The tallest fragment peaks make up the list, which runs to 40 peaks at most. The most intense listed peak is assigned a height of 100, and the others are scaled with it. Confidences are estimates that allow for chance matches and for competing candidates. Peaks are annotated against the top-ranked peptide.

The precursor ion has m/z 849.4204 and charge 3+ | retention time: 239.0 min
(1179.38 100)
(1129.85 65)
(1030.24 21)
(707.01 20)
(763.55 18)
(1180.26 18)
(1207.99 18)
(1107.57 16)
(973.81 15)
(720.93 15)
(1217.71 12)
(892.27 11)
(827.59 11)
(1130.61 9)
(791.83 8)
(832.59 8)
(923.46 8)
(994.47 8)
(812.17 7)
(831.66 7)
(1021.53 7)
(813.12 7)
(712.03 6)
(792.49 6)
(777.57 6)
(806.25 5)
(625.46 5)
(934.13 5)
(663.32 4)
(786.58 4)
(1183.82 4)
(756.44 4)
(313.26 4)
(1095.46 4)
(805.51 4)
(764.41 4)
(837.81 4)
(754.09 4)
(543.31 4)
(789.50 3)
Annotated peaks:
y10	1021.53
b10^2	707.01
b11^2 +L	763.55
b12^2 +G	791.83
b13^2 +A	827.59
b14^2 +E	892.27
b15^2 +Y	973.81
b16^2 +L	1030.24
b18^2 +QA	1129.85
b19^2 +V	1179.38
b20^2 +G	1207.99
Top hit: [TMT6plex]-LPEGTTYEEYLGAEYLQAVGN, 0.60
Neutral mass: 2545.239 Da

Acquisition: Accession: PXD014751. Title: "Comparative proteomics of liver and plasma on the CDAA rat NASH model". Biological source: Rattus norvegicus. Experimental condition: strain: Han Wistar (RjHan:WI); time: 12 weeks on diet; diet: CDAA and CSAA animals mixed in one TMT plex. The enzyme used for digestion was trypsin. The instrument was Orbitrap Fusion Lumos, and the fragmentation method was CID. Fragment m/z values are accurate only to about 0.5.